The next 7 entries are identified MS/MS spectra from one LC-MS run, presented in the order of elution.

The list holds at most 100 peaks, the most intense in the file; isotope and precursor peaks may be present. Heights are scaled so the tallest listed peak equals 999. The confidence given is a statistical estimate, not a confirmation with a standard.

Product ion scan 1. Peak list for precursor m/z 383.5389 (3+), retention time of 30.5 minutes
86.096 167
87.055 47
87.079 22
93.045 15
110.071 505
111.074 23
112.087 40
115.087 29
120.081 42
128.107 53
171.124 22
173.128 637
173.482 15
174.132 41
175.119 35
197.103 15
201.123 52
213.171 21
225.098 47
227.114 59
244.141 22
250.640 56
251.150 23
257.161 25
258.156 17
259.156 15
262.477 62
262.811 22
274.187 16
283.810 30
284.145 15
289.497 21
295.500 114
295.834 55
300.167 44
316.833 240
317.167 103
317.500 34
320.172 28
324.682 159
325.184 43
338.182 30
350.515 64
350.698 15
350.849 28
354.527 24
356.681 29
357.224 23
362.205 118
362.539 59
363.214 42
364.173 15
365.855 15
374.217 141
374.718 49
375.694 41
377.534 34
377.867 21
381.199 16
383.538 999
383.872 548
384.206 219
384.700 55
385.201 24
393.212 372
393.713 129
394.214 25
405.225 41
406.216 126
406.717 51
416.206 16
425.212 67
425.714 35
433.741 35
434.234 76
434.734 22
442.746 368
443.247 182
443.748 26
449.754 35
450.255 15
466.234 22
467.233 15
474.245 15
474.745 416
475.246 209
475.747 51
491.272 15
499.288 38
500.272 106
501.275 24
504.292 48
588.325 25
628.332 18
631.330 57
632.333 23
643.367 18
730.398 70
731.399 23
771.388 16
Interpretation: SLHSRFM(ox)RV
Match confidence: almost certain, 99%
Mods: oxidation on M7; Matched intensity: 68%; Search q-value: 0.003; Protein's organism: Homo sapiens; Observed mass: 1147.595 Da; Order taken from the database: R5-M7, R8-V9
Marked peaks:
ion	m/z
precursor+++	383.54
a2	173.13
precursor+++ M+1	383.87
imm(H)	110.07
y7++	474.75
y7-CH4SO++	442.75
y7+++	316.83
precursor+++ M+2	384.21
y7++ M+1	475.25
y7-CH4SO++ M+1	443.25
imm(L/I)	86.10
y6-CH4SO++	374.22
y6++	406.22
precursor-CH4SO+++	362.21
y7+++ M+1	317.17
b4	425.21
precursor-CH4SO+++ M+1	362.54
b2	201.12
y7++ M+2	475.75
y6++ M+1	406.72
y6-CH4SO++ M+1	374.72
y4-CH4SO	504.29
imm(F)	120.08
a2 M+1	174.13
imm(R-NH3)	112.09
y7+++ M+2	317.50
precursor-H2O+++	377.53
b3	338.18
b3-H2O	320.17
y7-CH4SO++ M+2	443.75
y2-NH3	257.16
y8+++	354.53
y3-CH4SO	357.22
imm(H) M+1	111.07
y7-NH3++	466.23
precursor-H2O+++ M+1	377.87
y2	274.19
internal HSR	381.20

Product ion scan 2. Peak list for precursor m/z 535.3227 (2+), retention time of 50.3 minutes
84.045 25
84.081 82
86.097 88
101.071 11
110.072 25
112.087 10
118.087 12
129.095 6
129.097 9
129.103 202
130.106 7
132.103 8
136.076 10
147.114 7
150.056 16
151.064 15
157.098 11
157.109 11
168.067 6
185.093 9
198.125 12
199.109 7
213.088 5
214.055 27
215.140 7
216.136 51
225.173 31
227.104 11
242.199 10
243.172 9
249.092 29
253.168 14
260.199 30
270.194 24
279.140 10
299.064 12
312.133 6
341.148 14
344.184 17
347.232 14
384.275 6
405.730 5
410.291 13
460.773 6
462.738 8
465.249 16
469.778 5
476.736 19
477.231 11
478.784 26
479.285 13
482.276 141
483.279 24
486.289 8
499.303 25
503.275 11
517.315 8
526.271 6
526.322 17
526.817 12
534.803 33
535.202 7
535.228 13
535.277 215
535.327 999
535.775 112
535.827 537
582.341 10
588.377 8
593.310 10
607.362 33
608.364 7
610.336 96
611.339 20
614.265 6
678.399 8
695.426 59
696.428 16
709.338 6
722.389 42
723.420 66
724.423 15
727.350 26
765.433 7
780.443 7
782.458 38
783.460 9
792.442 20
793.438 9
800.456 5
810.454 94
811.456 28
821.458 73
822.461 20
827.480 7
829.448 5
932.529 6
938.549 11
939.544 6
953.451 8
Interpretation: RLPDQLSKL
Match confidence: almost certain, 99%
Mods: none; Matched intensity: 65%; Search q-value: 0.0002; Protein's organism: Homo sapiens; Observed mass: 1068.631 Da; Order taken from the database: R1-L2, P3-D4
Marked peaks:
ion	m/z
precursor++	535.33
precursor++ M+1	535.83
b4	482.28
b5	610.34
b7	810.45
imm(L/I)	86.10
imm(K-NH3)	84.08
b6	723.42
a6	695.43
a7	782.46
y2	260.20
b7 M+1	811.46
imm(Q-NH3)	84.05
b2	270.19
b4 M+1	483.28
b5 M+1	611.34
b7-H2O	792.44
precursor-H2O++	526.32
b4-NH3	465.25
a6 M+1	696.43
b6 M+1	724.42
y3	347.23
internal PDQ	341.15
b2-NH3	253.17
imm(Q)	101.07
b8	938.55
b5-NH3	593.31
a2	242.20
a5	582.34
imm(R-NH3)	112.09
a7 M+1	783.46
y2-NH3	243.17
y5	588.38
y1	132.10
b8-H2O++	460.77
b8 M+1	939.54
b7++	405.73
b8++	469.78
y7	800.46

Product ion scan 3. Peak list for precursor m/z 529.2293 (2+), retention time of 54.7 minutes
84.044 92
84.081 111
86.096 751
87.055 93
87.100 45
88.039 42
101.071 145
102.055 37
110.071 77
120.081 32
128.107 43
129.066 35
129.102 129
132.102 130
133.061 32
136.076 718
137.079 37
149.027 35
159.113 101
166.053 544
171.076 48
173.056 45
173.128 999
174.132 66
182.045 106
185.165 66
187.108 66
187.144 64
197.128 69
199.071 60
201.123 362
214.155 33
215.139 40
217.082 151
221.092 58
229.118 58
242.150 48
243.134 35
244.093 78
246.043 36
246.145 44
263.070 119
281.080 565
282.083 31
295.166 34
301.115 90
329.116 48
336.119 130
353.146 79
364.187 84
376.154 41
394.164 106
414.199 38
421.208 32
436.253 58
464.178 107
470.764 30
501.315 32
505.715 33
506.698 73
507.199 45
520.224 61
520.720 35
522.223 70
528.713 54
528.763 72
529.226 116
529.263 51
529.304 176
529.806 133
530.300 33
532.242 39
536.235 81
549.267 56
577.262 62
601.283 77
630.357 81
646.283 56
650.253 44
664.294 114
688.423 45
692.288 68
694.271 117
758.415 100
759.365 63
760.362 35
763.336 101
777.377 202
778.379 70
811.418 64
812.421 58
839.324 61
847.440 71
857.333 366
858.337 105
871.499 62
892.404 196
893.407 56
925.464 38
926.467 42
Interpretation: SLYGDQIDM(ox)
Match confidence: almost certain, 99%
Mods: oxidation on M9; Matched intensity: 68%; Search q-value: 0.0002; Protein's organism: Homo sapiens; Observed mass: 1056.444 Da; Order taken from the database: S1-L2
Marked peaks:
ion	m/z
a2	173.13
imm(L/I)	86.10
imm(Y)	136.08
y2	281.08
y1	166.05
y7	857.33
b2	201.12
b7	777.38
b8	892.40
y2-CH4SO	217.08
imm(Q)	101.07
internal YGD	336.12
y2-H2O	263.07
y6	694.27
precursor++	529.23
b6	664.29
internal YGDQ	464.18
y3	394.16
y7 M+1	858.34
imm(Q-NH3)	84.04
internal GDQ	301.12
b3	364.19
b5	536.24
internal DQ	244.09
b7 M+1	778.38
y4	522.22
a2 M+1	174.13
b7-H2O	759.37
y7-H2O	839.32
precursor-H2O++	520.22
internal YG	221.09
internal ID	229.12
b8 M+1	893.41
b6-H2O	646.28
internal QI	242.15
imm(L/I) M+1	87.10
internal GD	173.06
imm(D)	88.04
y3-H2O	376.15
internal GDQI	414.20
y1-CH4SO	102.06
imm(Y) M+1	137.08
b7-H2O M+1	760.36
internal QI-CO	214.16
b4	421.21
y2 M+1	282.08

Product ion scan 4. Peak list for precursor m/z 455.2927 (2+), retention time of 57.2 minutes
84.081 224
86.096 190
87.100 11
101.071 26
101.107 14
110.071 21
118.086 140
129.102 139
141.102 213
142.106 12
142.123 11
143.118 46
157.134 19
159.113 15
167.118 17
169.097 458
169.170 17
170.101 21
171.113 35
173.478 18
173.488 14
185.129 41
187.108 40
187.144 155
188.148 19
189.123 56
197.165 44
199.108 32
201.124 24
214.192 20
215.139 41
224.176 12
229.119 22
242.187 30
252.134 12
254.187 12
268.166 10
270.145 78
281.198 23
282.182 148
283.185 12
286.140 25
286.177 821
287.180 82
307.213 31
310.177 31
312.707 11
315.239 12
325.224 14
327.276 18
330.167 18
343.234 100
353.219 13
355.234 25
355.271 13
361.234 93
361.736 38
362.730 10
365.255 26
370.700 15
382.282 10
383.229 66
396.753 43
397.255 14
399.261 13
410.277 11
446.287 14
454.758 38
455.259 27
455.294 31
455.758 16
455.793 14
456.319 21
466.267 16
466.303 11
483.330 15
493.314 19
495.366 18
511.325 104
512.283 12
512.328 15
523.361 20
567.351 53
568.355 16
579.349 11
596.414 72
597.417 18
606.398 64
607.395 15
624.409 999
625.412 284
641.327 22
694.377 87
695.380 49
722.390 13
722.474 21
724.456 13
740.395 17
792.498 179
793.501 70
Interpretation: KITPAIPAV
Match confidence: almost certain, 99%
Mods: none; Matched intensity: 82%; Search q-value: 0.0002; Protein's organism: Homo sapiens; Observed mass: 908.571 Da; Order taken from the database: K1-I2, P4-A5
Marked peaks:
ion	m/z
b6	624.41
y3	286.18
internal PA	169.10
b6 M+1	625.41
imm(K-NH3)	84.08
internal PA-CO	141.10
imm(L/I)	86.10
b8	792.50
internal IT-CO	187.14
internal PAI	282.18
y1	118.09
b5	511.33
b3	343.23
b7++	361.23
y3 M+1	287.18
internal TPA	270.15
a6	596.41
b8 M+1	793.50
internal ITPA	383.23
b6-H2O	606.40
y2	189.12
y6	567.35
b8++	396.75
internal AI	185.13
internal IT	215.14
b7++ M+1	361.74
y2-H2O	171.11
internal TP	199.11
precursor++	455.29
b2	242.19
internal PA M+1	170.10
a2	214.19
b5-H2O	493.31
internal IT-CO M+1	188.15
internal AI-CO	157.13
a6 M+1	597.42
y6 M+1	568.36
b5 M+1	512.33
a5	483.33
precursor++ M+1	455.79
b8++ M+1	397.26
b3-H2O	325.22
precursor-H2O++	446.29
a1	101.11
internal AIPA	353.22
y4	399.26
b2-H2O	224.18
a3	315.24
internal PAI M+1	283.19
internal TPA-H2O	252.13
internal PA-CO M+1	142.11
imm(L/I) M+1	87.10
b6++	312.71
y3-H2O	268.17

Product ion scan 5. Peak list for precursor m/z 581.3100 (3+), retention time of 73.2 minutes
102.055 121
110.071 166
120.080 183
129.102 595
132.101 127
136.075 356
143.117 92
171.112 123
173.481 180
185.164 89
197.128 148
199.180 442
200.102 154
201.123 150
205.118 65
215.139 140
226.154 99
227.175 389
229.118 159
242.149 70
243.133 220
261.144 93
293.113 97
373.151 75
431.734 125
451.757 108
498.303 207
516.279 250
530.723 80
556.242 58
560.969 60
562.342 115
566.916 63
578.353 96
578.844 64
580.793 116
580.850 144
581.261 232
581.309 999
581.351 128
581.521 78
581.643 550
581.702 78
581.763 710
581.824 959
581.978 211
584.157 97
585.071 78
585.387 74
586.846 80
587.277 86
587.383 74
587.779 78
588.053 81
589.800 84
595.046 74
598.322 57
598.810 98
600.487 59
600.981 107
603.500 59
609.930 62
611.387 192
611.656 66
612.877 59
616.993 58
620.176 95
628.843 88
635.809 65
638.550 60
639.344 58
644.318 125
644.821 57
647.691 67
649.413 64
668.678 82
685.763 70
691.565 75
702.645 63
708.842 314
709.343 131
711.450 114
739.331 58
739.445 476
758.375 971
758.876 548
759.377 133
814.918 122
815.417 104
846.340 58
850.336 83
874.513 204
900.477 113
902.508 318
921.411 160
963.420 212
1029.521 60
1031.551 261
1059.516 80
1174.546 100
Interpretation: ILVELDGDVNGHKFSV
Match confidence: almost certain, 99%
Mods: none; Matched intensity: 33%; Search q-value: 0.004; Protein's organism: Aequorea victoria; Observed mass: 1740.908 Da; Order taken from the database: G7-F14, S15-V16
Marked peaks:
ion	m/z
precursor+++	581.31
y14++	758.38
precursor+++ M+1	581.64
y14++ M+1	758.88
a2	199.18
b2	227.18
y13++	708.84
imm(F)	120.08
imm(H)	110.07
y14++ M+2	759.38
y13++ M+1	709.34
y12++	644.32
y15++	814.92
imm(E)	102.06
y15++ M+1	815.42
y11	1174.55
y10	1059.52
y2	205.12
y12-NH3++	635.81
y12++ M+1	644.82

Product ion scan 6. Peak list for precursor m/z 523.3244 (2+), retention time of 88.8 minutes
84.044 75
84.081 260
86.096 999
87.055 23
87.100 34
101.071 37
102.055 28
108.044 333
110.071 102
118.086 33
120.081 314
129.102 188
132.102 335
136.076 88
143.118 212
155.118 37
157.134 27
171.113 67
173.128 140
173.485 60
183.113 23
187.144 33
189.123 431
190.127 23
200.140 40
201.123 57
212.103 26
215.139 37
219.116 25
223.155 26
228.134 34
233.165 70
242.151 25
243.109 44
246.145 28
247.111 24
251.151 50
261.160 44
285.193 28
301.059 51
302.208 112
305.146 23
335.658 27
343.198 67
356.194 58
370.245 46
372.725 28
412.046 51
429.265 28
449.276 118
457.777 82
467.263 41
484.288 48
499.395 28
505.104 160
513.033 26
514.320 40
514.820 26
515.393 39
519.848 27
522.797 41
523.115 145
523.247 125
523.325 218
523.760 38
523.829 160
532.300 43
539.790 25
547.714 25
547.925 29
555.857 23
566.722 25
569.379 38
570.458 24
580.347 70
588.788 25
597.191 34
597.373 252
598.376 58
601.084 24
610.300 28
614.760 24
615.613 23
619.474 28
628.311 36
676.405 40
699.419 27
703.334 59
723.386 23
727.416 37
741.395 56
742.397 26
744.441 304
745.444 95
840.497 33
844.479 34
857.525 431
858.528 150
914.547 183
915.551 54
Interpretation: KLQNIFLGL
Match confidence: almost certain, 99%
Mods: none; Matched intensity: 64%; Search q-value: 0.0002; Protein's organism: Homo sapiens; Observed mass: 1044.634 Da; Order taken from the database: K1-Q3
Marked peaks:
ion	m/z
imm(L/I)	86.10
y2	189.12
b7	857.53
y1	132.10
imm(F)	120.08
b6	744.44
imm(K-NH3)	84.08
b5	597.37
precursor++	523.33
b8	914.55
precursor++ M+1	523.83
b7 M+1	858.53
y4	449.28
y3	302.21
b6 M+1	745.44
b8++	457.78
imm(Q-NH3)	84.04
internal IF-CO	233.17
b5-NH3	580.35
y2-H2O	171.11
b5 M+1	598.38
internal LQN	356.19
b8 M+1	915.55
b4	484.29
b3	370.25
internal IF	261.16
internal QN	243.11
b4-NH3	467.26
y6	676.41
precursor-H2O++	514.32
internal NI-CO	200.14
a5	569.38
b6-NH3	727.42
imm(Q)	101.07
internal NI	228.13
imm(L/I) M+1	87.10
b7-NH3	840.50
b6++	372.73
b7++	429.27
precursor-H2O++ M+1	514.82
internal LQ	242.15
imm(N)	87.06
y2 M+1	190.13

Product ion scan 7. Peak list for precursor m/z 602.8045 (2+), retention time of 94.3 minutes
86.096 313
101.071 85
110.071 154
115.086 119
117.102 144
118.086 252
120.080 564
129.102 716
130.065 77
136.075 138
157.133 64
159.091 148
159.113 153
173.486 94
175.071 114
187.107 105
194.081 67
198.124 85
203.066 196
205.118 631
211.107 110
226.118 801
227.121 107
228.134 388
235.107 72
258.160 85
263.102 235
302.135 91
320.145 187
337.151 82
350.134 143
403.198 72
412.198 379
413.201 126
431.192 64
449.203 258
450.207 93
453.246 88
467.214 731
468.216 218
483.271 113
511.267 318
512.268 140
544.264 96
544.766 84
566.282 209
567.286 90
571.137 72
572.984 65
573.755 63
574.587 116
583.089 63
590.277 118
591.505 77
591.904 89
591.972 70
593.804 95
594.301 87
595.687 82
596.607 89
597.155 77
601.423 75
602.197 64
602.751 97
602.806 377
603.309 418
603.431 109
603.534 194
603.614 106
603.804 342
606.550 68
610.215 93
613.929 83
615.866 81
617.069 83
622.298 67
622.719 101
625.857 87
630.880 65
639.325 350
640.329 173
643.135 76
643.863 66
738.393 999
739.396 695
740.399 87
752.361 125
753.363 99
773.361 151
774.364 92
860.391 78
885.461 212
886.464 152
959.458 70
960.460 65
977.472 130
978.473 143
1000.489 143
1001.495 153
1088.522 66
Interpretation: VQPQWVFDSV
Match confidence: almost certain, 99%
Mods: none; Matched intensity: 68%; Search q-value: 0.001; Protein's organism: Homo sapiens; Observed mass: 1203.594 Da; Order taken from the database: V1-Q2, P3-Q4
Marked peaks:
ion	m/z
b6	738.39
internal QP	226.12
y4	467.21
b6 M+1	739.40
y2	205.12
imm(F)	120.08
precursor++ M+1	603.31
b2	228.13
internal PQW	412.20
precursor++	602.81
b5	639.33
internal PQWV	511.27
y4-H2O	449.20
y1	118.09
internal FD	263.10
y4 M+1	468.22
b7	885.46
y5	566.28
internal DS	203.07
y3	320.15
b5 M+1	640.33
b8 M+1	1001.50
b7 M+1	886.46
internal PQWVFD	773.36
imm(W)	159.09
internal FDS	350.13
b8	1000.49
y8 M+1	978.47
internal PQWV M+1	512.27
y8	977.47
internal PQW M+1	413.20
y6	752.36
internal DS-CO	175.07
b2-NH3	211.11
internal QP M+1	227.12
y2-H2O	187.11
y6 M+1	753.36
precursor-H2O++	593.80
y4-H2O M+1	450.21
internal PQWVFD M+1	774.36
y3-H2O	302.14
y5 M+1	567.29
b4	453.25
precursor-H2O++ M+1	594.30
b6 M+2	740.40
internal QP-CO	198.12
imm(Q)	101.07
internal FD-CO	235.11
y8-H2O	959.46
b5-NH3	622.30
y8-H2O M+1	960.46

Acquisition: Species of origin: Homo sapiens. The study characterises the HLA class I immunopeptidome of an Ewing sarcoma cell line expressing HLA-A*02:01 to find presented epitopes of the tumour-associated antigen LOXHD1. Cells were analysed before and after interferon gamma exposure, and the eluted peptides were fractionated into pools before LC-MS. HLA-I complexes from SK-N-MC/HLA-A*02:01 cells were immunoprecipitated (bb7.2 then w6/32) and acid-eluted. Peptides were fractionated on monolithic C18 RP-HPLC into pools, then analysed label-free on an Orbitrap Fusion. Recorded for this sample: run type: fraction series; strain: SK-N-MC expressing HLA-A*02:01; material: cells; health: Ewing sarcoma; treatment: interferon gamma; dose: 100 IU/mL; time: 24 h; extract: HLA class I peptides (bb7.2 immunoprecipitation); fraction: 9. There was no protease digestion in this experiment. Measured on Orbitrap Fusion (HCD).